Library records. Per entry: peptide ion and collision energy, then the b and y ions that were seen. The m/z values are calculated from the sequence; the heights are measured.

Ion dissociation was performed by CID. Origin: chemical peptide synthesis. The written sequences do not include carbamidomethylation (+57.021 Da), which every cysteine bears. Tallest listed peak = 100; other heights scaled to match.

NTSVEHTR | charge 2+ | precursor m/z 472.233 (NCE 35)
  175.119, int 7 (y_1+)
  216.098, int 37 (b_2+)
  276.167, int 10 (y_2+)
  303.130, int 8 (b_3+)
  321.172, int 4 (y_5++)
  364.688, int 48 (y_6++)
  385.177, int 6 (b_7++)
  402.198, int 5 (b_4+)
  413.226, int 26 (y_3+)
  415.212, int 38 (y_7++)
  531.241, int 4 (b_5+)
  542.268, int 58 (y_4+)
  641.337, int 45 (y_5+)
  668.300, int 11 (b_6+)
  728.369, int 100 (y_6+)
  769.348, int 5 (b_7+)
  829.416, int 2 (y_7+)

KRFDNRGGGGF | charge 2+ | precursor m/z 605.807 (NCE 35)
  223.108, int 2 (y_2+)
  280.129, int 1 (y_3+)
  285.203, int 7 (b_2+)
  331.174, int 1 (b_5++)
  337.151, int 1 (y_4+)
  394.172, int 2 (y_5+)
  409.225, int 8 (b_6++)
  432.272, int 2 (b_3+)
  437.736, int 2 (b_7++)
  463.709, int 2 (y_9++)
  466.246, int 2 (b_8++)
  494.757, int 3 (b_9++)
  523.268, int 19 (b_10++)
  541.760, int 20 (y_10++)
  547.299, int 94 (b_4+)
  550.273, int 3 (y_6+)
  661.342, int 2 (b_5+)
  664.316, int 100 (y_7+)
  779.343, int 6 (y_8+)
  817.443, int 1 (b_6+)
  926.411, int 23 (y_9+)
  1045.529, int 1 (b_10+)

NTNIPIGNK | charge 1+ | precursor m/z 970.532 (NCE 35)
  318.177, int 3 (y_3+)
  330.141, int 2 (b_3+)
  431.261, int 1 (y_4+)
  443.225, int 4 (b_4+)
  528.314, int 100 (y_5+)
  540.278, int 2 (b_5+)
  641.398, int 7 (y_6+)
  653.362, int 3 (b_6+)
  710.383, int 1 (b_7+)
  755.441, int 6 (y_7+)
  824.426, int 3 (b_8+)
  856.489, int 3 (y_8+)

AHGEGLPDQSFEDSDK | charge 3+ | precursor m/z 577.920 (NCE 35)
  175.090, int 1 (y_3++)
  198.087, int 1 (b_4++)
  209.103, int 1 (b_2+)
  226.598, int 1 (b_5++)
  262.140, int 2 (y_2+)
  266.125, int 3 (b_3+)
  283.140, int 2 (b_6++)
  297.124, int 1 (y_5++)
  331.666, int 3 (b_7++)
  349.172, int 7 (y_3+)
  370.659, int 7 (y_6++)
  389.180, int 4 (b_8++)
  395.167, int 1 (b_4+)
  414.175, int 9 (y_7++)
  452.189, int 3 (b_5+)
  453.209, int 21 (b_9++)
  464.199, int 11 (y_4+)
  478.204, int 18 (y_8++)
  496.725, int 26 (b_10++)
  535.717, int 1 (y_9++)
  565.273, int 100 (b_6+)
  570.259, int 12 (b_11++)
  593.241, int 23 (y_5+)
  634.781, int 11 (b_12++)
  640.786, int 1 (y_11++)
  662.326, int 1 (b_7+)
  669.296, int 1 (y_12++)
  733.818, int 1 (y_13++)
  735.810, int 5 (b_14++)
  740.310, int 38 (y_6+)
  762.328, int 1 (y_14++)
  777.353, int 9 (b_8+)
  793.324, int 6 (b_15++)
  827.342, int 37 (y_7+)
  830.858, int 1 (y_15++)
  905.411, int 5 (b_9+)
  955.400, int 6 (y_8+)
  992.443, int 2 (b_10+)
  1070.427, int 4 (y_9+)
  1139.512, int 1 (b_11+)
  1167.480, int 2 (y_10+)

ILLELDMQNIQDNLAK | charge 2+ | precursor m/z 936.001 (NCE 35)
  331.234, int 5 (y_3+)
  340.259, int 6 (b_3+)
  445.277, int 14 (y_4+)
  458.248, int 1 (y_8++)
  469.302, int 25 (b_4+)
  522.278, int 1 (y_9++)
  560.304, int 40 (y_5+)
  582.386, int 16 (b_5+)
  587.798, int 1 (y_10++)
  645.311, int 1 (y_11++)
  688.362, int 80 (y_6+)
  697.413, int 28 (b_6+)
  701.853, int 7 (y_12++)
  766.375, int 10 (y_13++)
  801.446, int 39 (y_7+)
  822.917, int 50 (y_14++)
  828.454, int 31 (b_7+)
  879.459, int 5 (y_15++)
  915.489, int 100 (y_8+)
  956.512, int 28 (b_8+)
  1043.548, int 58 (y_9+)
  1070.555, int 25 (b_9+)
  1174.589, int 56 (y_10+)
  1183.639, int 81 (b_10+)
  1289.615, int 98 (y_11+)
  1311.698, int 32 (b_11+)
  1402.699, int 47 (y_12+)
  1426.725, int 17 (b_12+)
  1531.742, int 21 (y_13+)
  1540.768, int 13 (b_13+)
  1644.826, int 5 (y_14+)
  1653.852, int 29 (b_14+)
  1724.889, int 15 (b_15+)

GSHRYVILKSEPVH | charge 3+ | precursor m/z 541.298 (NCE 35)
  156.077, int 7 (y_1+)
  176.603, int 1 (y_3++)
  241.124, int 1 (y_4++)
  255.145, int 1 (y_2+)
  282.120, int 1 (b_3+)
  301.146, int 2 (b_5++)
  348.687, int 2 (y_6++)
  350.680, int 6 (b_6++)
  352.198, int 5 (y_3+)
  405.229, int 2 (y_7++)
  407.222, int 7 (b_7++)
  438.221, int 2 (b_4+)
  461.771, int 2 (y_8++)
  463.764, int 7 (b_8++)
  481.241, int 5 (y_4+)
  511.306, int 7 (y_9++)
  527.811, int 3 (b_9++)
  568.273, int 14 (y_5+)
  571.327, int 2 (b_10++)
  592.837, int 1 (y_10++)
  601.284, int 4 (b_5+)
  635.849, int 7 (b_11++)
  670.888, int 2 (y_11++)
  684.375, int 3 (b_12++)
  696.367, int 7 (y_6+)
  700.353, int 6 (b_6+)
  733.909, int 100 (b_13++)
  739.417, int 3 (y_12++)
  809.452, int 3 (y_7+)
  813.437, int 10 (b_7+)
  922.536, int 1 (y_8+)
  926.521, int 27 (b_8+)
  1021.604, int 1 (y_9+)
  1054.616, int 1 (b_9+)
  1141.648, int 1 (b_10+)
  1184.667, int 1 (y_10+)
  1270.690, int 1 (b_11+)